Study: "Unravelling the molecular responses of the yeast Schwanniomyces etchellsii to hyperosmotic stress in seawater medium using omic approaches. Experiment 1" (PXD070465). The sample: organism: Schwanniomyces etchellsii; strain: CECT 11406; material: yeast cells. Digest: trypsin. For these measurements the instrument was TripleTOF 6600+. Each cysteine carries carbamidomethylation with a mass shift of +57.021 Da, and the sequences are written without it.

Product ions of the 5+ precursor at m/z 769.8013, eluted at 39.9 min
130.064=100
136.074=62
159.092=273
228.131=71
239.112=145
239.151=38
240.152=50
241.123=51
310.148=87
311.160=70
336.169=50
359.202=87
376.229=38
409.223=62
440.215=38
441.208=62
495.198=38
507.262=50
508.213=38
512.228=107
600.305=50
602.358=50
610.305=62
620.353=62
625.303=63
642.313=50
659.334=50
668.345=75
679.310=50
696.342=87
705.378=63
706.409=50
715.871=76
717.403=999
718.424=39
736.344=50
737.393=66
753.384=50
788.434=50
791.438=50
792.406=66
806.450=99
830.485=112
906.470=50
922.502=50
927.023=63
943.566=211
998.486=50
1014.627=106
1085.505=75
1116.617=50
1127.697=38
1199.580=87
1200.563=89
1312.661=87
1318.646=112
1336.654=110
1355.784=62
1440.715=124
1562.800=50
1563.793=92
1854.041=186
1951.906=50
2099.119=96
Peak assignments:
- 159.092: immonium W
- 239.112: b2
- 1318.646: b14-NH3
- 1563.793: b16 13C
- 310.148: b3
- 715.871: b15-H2O 2+
- 668.345: b14 2+
- 737.393: b7
- 927.023: y17 2+
- 409.223: b4
- 659.334: b14-H2O 2+
- 1562.800: b16
- 602.358: y5
Leading candidate: THAVAEKPQASAGSINWEDPNLDIGKALESLVQKLD
Confidence in the match: 0.60
Next best: other [0.40]
Precursor neutral mass: 3843.970 Da
Likely co-fragmented peptide: LIHGVNATYNDIQPWNNLALLPLFNAR (4+, m/z 770.16): y5 620.353, y6 717.403, b8 806.450, y7 830.485, y10 1127.697, y12 1355.784